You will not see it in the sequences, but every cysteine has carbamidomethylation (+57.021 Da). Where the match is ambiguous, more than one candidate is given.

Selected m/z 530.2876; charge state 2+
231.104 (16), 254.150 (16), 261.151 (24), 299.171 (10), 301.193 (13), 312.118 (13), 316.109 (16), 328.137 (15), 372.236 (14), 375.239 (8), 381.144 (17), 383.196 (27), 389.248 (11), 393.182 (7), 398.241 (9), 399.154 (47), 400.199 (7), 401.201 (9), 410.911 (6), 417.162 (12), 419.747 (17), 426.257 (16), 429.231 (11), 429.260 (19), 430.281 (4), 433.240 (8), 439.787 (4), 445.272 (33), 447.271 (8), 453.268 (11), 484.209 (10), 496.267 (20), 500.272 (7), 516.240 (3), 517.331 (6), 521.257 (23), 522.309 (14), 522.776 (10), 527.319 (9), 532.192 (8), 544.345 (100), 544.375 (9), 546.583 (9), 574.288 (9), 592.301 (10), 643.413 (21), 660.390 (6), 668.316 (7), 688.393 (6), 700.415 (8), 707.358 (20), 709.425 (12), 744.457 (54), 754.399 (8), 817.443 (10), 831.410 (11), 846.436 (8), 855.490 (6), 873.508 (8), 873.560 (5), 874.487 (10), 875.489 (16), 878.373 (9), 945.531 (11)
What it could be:
#1 DAETVVAINK, very high, 99%
Modified residues: none | Formula: C45H78N12O17 | Share of listed intensity explained: 42% | Bond coverage: 6 of 9 | Source protein: Glycerol-3-phosphate dehydrogenase [NAD(P)+] (gpsA, Q57B06) | Residues: 34-43 | Protein's organism: Brucella abortus | Observed mass: 1058.561 Da | Order not fixed by the main ion series: D1-A2, A7-I8, N9-K10
Assignments: {"y(2)": 261.151, "internal AIN": 299.171, "b(3)": 316.109, "internal VAIN": 398.241, "b(4)-H2O": 399.154, "internal AETV": 401.201, "b(4)": 417.162, "internal ETVV": 429.231, "y(4)": 445.272, "b(5)": 516.240, "y(5)-NH3": 527.319, "y(5)": 544.345, "y(6)": 643.413, "b(7)-H2O": 668.316, "y(7)": 744.457, "y(8)-H2O": 855.490, "y(8)": 873.508}
Probable co-eluting peptide: LKEAIDLTR, 2+, precursor 529.81. Ions: y(3) 389.248, y(6) 688.393, y(7) 817.443, y(8) 945.531

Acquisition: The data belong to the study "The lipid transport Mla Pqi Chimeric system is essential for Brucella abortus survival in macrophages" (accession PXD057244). Derived from Brucella abortus. Experimental condition: material: cell lysate; extract: Strep-tag affinity pull-down of MpcA (MagStrep XT beads). Protease used: trypsin. Measurements were performed with timsTOF Pro as the instrument.